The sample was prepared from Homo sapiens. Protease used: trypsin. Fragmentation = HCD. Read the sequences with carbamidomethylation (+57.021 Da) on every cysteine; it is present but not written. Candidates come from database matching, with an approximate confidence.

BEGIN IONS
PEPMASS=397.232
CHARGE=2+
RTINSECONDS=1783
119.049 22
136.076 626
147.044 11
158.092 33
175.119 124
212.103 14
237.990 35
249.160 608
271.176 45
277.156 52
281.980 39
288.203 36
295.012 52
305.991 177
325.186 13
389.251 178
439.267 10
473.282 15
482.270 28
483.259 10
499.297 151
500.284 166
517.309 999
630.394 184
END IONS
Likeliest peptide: YIQTLR
Confidence: high, 98%
Runners-up: -
Modified residues: none
Cleavages seen: 5 of 5
Stretches of unproven order: none
Marked peaks: 136.076 = imm. Y | 158.092 = y1-NH3 | 175.119 = y1 | 249.160 = a2 | 271.176 = y2-NH3 | 277.156 = b2 | 288.203 = y2 | 389.251 = y3 | 499.297 = y4-H2O | 500.284 = y4-NH3 | 517.309 = y4 | 630.394 = y5